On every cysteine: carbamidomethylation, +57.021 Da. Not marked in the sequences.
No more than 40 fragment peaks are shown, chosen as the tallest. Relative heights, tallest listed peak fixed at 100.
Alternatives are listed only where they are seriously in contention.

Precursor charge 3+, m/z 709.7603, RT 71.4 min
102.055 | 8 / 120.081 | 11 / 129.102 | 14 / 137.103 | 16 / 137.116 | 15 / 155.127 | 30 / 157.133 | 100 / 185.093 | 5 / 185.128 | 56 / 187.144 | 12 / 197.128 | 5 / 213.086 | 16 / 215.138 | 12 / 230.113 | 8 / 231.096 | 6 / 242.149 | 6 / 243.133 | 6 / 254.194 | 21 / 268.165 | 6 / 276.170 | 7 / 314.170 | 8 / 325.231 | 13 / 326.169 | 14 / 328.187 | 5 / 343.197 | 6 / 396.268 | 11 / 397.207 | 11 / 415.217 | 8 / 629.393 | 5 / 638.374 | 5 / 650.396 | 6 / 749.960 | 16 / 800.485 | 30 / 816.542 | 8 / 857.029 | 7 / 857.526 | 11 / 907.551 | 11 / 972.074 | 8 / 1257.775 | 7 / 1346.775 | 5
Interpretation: ALETLTGALFQR(+10)PPLIAAVK(+8)
Confidence: 99%
Modified residues: a heavy SILAC label on R12 and a heavy SILAC label on K20
Chemical formula: C86[13C]12H165N19[15N]6O26
Precursor mass error: +0.4 ppm
Explained intensity: 85%
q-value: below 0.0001
From protein: H/ACA ribonucleoprotein complex subunit DKC1 (DKC1, O60832)
Neutral mass: 2126.259 Da
Order not shown by the fragments: A1-L2, G7-L9, F10-R12, P13-I16
Labelled peaks: y1 = 155.127, y2 = 254.194, y3 = 325.231, y4 = 396.268, y8 = 816.542, y11 = 1257.775, y11(2+) = 629.393, y14(2+) = 749.960, y15(2+) = 800.485, y16(2+) = 857.029, y17(2+) = 907.551, y18(2+) = 972.074, b2 = 185.128, b3 = 314.170, b4 = 415.217, y1-18 = 137.116, b4-18 = 397.207, a2 = 157.133, internal-TL-28 = 187.144, internal-TL-18 = 197.128, internal-ET-18 = 213.086, internal-TL = 215.138, internal-TGA = 230.113, internal-ET = 231.096, internal-GAL = 242.149, internal-LE = 243.133, internal-LTGA = 343.197, imm(E) = 102.055, imm(F) = 120.081, y16(2+) iso1 = 857.526

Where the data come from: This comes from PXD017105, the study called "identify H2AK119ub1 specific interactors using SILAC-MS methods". Source organism: Homo sapiens. Sample details: strain: HEK293T; material: nuclear extract pull-down; extract: mononucleosome pull-down, in-gel digest; bait: H2AK119ub1 mononucleosome and unmodified H2A mononucleosome mixed. The digestion used trypsin. Acquired on Q Exactive with HCD.